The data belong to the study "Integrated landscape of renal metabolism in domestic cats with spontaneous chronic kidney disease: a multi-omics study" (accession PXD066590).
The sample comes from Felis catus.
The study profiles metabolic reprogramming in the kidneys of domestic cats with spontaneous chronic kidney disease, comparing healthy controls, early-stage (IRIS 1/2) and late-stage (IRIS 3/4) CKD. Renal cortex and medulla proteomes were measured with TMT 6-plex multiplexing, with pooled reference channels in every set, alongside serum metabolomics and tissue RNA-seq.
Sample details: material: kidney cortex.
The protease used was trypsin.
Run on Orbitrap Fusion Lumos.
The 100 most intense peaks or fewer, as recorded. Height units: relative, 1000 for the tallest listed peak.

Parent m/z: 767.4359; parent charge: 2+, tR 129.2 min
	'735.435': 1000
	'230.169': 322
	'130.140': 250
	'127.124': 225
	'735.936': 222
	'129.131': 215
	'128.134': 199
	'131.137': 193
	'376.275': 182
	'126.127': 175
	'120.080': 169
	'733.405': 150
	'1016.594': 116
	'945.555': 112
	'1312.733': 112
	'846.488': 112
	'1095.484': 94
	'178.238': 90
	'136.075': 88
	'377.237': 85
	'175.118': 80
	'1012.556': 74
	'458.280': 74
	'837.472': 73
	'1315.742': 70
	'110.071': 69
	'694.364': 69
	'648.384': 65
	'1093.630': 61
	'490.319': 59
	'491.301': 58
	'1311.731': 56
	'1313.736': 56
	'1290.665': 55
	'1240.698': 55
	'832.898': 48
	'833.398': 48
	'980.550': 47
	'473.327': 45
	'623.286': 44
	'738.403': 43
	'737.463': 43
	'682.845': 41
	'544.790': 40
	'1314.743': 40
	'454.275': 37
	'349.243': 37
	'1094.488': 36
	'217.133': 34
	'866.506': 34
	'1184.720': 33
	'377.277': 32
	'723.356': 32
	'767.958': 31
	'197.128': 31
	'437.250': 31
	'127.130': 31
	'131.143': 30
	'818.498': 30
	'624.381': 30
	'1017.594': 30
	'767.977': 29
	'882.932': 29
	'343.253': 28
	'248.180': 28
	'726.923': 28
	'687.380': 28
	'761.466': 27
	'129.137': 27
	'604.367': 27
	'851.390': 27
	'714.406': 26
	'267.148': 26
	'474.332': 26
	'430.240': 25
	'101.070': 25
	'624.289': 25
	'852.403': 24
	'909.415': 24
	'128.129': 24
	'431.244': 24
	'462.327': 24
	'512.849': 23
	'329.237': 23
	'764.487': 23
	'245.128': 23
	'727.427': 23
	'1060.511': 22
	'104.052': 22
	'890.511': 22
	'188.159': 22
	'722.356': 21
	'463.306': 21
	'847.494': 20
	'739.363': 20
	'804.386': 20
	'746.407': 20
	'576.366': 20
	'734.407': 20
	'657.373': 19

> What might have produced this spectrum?
(+229.16)-FLNEIVAPVM(+15.99)R (confidence 0.99)

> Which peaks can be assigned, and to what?
735.435 -> precursor-CH4SO²⁺, 230.169 -> cleaved tag, 130.140 -> reporter ion, 127.124 -> reporter ion, 735.936 -> precursor-CH4SO²⁺ isotope, 129.131 -> reporter ion, 128.134 -> reporter ion, 131.137 -> reporter ion, 126.127 -> reporter ion, 120.080 -> imm(F), 733.405 -> b4, 1016.594 -> b7, 945.555 -> b6, 846.488 -> b5, 377.237 -> b1, 175.118 -> y1, 1093.630 -> y10-CH4SO, 490.319 -> b2, 980.550 -> y9-CH4SO, 737.463 -> y7-CH4SO, 454.275 -> y4-CH4SO, 349.243 -> a1, 866.506 -> y8-CH4SO, 127.130 -> reporter ion, 131.143 -> reporter ion, 818.498 -> a5, 624.381 -> y6-CH4SO, 1017.594 -> b7 isotope, 129.137 -> reporter ion, 604.367 -> b3, 128.129 -> reporter ion, 462.327 -> a2, 104.052 -> imm(M), 847.494 -> b5 isotope, 576.366 -> a3, 734.407 -> b4 isotope

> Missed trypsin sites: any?
None present.

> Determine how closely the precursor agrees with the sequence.
Computed m/z 767.4367, giving -1.0 ppm error.

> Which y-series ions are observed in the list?
y1.